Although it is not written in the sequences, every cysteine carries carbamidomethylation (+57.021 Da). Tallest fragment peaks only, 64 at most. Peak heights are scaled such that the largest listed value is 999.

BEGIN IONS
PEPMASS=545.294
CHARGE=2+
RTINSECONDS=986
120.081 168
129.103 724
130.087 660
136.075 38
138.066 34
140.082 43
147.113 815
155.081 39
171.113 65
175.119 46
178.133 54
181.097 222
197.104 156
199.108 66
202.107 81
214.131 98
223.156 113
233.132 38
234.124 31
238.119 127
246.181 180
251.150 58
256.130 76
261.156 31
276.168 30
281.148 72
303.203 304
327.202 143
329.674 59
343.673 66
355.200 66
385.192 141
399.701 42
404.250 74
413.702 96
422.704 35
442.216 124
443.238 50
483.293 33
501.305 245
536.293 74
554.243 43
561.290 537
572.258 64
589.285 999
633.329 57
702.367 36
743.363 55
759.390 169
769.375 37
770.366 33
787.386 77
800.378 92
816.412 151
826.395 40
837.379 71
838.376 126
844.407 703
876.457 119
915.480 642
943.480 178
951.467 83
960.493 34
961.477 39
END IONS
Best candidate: GRGGGGFPTGVK
Confidence in the match: 0.99
Mods: none
Chemical formula: C47H76N16O14
Calculated mass: 1088.5727 Da
Intensity explained: 84%
Cleavages seen: 8 of 11
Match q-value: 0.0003
Neutral mass: 1088.573 Da
Explained peaks:
  589.285 b7
  147.113 y1
  129.103 y1-H2O
  844.407 b10
  130.087 y1-NH3
  915.480 a11
  561.290 a7
  303.203 y3
  501.305 y5
  181.097 internal-PT-H2O
  246.181 y2
  943.480 b11
  759.390 a9
  120.081 imm(F)
  197.104 b2-NH3
  816.412 a10
  385.192 b5
  238.119 internal-PTG-H2O
  442.216 b6
  876.457 y10
  214.131 b2
  413.702 b10-H2O++
  787.386 b9
  256.130 internal-PTG
  536.293 precursor-H2O++
  404.250 y4
  199.108 internal-PT
  343.673 b8++
  355.200 internal-PTGV
  171.113 internal-PT-CO
  572.258 b7-NH3
  826.395 b10-H2O
  769.375 b9-H2O
  422.704 b10++
  770.366 b9-NH3
  483.293 y5-H2O

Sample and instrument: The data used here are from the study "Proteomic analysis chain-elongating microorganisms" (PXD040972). Cell pellets lysed by bead beating in TEAB/NaDOC/B-PER, TCA precipitation, reduction, alkylation, trypsin digestion, HLB SPE; nanoLC C18 (EASY-nLC 1200) with Q Exactive Plus Orbitrap, DDA top 10, label-free quantification. Conditions of this sample: organism: Clostridium kluyveri-dominated enrichment culture; material: cell pellet; medium: mineral medium. Proteolysis was carried out with trypsin. Fragmentation technique: HCD.